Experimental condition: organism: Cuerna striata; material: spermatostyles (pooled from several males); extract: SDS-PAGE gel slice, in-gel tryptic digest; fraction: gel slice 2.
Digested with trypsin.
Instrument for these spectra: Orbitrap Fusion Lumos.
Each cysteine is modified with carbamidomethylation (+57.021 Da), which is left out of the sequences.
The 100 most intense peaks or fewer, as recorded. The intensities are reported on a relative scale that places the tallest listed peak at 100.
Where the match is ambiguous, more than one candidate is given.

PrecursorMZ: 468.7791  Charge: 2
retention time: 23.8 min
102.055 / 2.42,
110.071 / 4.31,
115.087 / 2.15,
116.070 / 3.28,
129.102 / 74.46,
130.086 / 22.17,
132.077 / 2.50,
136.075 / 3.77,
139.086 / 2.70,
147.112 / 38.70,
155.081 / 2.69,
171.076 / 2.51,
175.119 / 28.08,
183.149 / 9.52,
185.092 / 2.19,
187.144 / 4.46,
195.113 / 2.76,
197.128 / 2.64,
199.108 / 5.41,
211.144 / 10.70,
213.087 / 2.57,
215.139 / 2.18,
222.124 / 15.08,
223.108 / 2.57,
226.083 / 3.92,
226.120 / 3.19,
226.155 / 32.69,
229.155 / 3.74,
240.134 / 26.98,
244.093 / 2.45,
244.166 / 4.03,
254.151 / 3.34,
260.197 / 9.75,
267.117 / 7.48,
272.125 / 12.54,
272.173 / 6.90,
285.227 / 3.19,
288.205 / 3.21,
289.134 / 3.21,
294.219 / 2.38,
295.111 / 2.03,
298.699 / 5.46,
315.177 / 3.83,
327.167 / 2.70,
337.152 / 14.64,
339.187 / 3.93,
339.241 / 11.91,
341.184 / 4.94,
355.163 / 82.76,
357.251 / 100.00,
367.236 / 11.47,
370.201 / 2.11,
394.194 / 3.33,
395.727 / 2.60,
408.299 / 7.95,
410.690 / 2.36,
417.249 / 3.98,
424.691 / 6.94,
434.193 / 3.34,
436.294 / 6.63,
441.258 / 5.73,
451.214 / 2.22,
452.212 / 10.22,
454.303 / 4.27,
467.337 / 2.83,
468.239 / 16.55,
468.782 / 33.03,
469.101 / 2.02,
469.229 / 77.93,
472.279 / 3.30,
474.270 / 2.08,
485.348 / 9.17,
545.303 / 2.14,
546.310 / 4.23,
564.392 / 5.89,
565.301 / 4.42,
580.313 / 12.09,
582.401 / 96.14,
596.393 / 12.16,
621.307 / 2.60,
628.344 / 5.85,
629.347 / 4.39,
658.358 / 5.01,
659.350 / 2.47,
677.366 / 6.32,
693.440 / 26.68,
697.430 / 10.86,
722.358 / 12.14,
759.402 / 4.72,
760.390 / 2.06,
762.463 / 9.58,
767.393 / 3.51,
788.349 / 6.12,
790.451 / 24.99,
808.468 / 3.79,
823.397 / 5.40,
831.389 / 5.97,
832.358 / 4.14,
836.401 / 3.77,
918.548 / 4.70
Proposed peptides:
* (pyro)-QKDPKPLK - firm, 99%
Chemical formula: C43H73N11O12; Calculated monoisotopic mass: 935.5440 Da; Share of listed intensity explained: 61%; Cleavages seen: 6 of 7; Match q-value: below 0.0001; Neutral mass: 935.544 Da
Assignments: y1-18 = 129.102 | y1-17 = 130.086 | y1 = 147.112 | int. PL-28 = 183.149 | int. DP-28 = 185.092 | int. PL = 211.144 | int. DP = 213.087 | b2-18 = 222.124 | b2-17 = 223.108 | int. PK = 226.155 | b2 = 240.134 | y2 = 260.197 | a3 = 327.167 | b3-18 = 337.152 | b6^2 = 339.187 | y3-18 = 339.241 | int. KDP = 341.184 | b3 = 355.163 | y3 = 357.251 | b7^2 = 395.727 | int. PKPL = 436.294 | b4 = 452.212 | y4-18 = 467.337 | prec^2 = 468.782 | y4 = 485.348 | b5 = 580.313 | y5 = 582.401 | b6-18 = 659.350 | b6 = 677.366 | y6 = 697.430 | b7 = 790.451